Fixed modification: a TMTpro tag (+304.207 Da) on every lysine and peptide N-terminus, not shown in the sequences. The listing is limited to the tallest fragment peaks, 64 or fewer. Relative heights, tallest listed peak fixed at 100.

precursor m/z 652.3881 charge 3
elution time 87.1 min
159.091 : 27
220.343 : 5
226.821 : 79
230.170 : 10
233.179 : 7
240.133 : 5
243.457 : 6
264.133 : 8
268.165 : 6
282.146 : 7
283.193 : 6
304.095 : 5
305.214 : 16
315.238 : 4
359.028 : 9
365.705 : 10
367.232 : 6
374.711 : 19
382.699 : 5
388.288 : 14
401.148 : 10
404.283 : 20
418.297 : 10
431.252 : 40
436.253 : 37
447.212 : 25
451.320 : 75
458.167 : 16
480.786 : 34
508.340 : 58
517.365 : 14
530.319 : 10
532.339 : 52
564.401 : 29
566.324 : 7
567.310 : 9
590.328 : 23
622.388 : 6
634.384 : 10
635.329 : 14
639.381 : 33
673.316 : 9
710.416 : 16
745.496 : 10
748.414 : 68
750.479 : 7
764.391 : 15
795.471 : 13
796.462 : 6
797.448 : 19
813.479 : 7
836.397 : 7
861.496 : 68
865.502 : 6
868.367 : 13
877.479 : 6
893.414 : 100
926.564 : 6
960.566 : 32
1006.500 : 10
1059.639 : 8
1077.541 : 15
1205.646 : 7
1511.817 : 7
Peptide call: ENSLIVVVSAMGK
Confidence: toss-up, 60%
Could also be: ENSLLVVVSAMGK [long shot, 35%]
Precursor neutral mass: 1954.142 Da
Fragment ions under the best match: 451.320: y1, 748.414: b4, 861.496: b5, 508.340: y2, 639.381: y3, 960.566: b6, 797.448: y5, 305.214: cleaved tag, 710.416: y4, 635.329: b3, 1059.639: b7

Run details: The sample was obtained from Bdellovibrio bacteriovorus HD100. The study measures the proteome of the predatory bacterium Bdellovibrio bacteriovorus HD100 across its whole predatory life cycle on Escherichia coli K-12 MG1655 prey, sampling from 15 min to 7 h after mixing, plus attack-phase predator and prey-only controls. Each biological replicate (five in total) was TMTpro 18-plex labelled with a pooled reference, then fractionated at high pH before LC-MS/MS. Sample details: strain: HD100 and K-12 MG1655; material: cell pellet; genotype: wild type; medium: Ca/HEPES buffer. The proteins underwent trypsin digestion. Instrument for these spectra: Orbitrap Fusion Lumos.